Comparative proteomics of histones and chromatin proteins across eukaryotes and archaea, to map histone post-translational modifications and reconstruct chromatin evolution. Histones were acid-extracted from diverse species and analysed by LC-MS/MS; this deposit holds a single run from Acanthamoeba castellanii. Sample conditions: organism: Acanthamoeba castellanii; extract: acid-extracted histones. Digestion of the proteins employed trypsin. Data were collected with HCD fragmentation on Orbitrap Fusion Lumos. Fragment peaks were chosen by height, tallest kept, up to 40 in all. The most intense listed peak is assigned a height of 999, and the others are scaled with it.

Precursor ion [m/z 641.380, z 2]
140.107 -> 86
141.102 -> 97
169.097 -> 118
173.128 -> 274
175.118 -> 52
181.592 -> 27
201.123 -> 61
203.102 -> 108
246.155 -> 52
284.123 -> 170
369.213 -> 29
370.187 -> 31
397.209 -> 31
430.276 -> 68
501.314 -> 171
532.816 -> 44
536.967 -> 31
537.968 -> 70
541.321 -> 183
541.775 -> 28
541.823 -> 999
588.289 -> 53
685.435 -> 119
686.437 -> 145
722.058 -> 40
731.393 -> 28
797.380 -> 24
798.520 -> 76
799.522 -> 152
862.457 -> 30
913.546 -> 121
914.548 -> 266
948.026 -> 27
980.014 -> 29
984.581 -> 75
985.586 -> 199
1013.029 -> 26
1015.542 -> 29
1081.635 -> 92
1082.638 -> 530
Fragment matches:
y1	175.118
y2	246.155
y3	430.276
y4	501.314
y5	685.435
y6	798.520
y7	913.546
y8	984.581
y9	1081.635
y9++	541.321
b2	201.123
b4	369.213
a2	173.128
int. PAD	284.123
int. PADL	397.209
ID: TVPADLK[+56.0262]AK[+56.0262]AR, probable
Formula: C57H100N16O17 | Neutral mass: 1280.745 Da | Order not shown by the fragments: T1-V2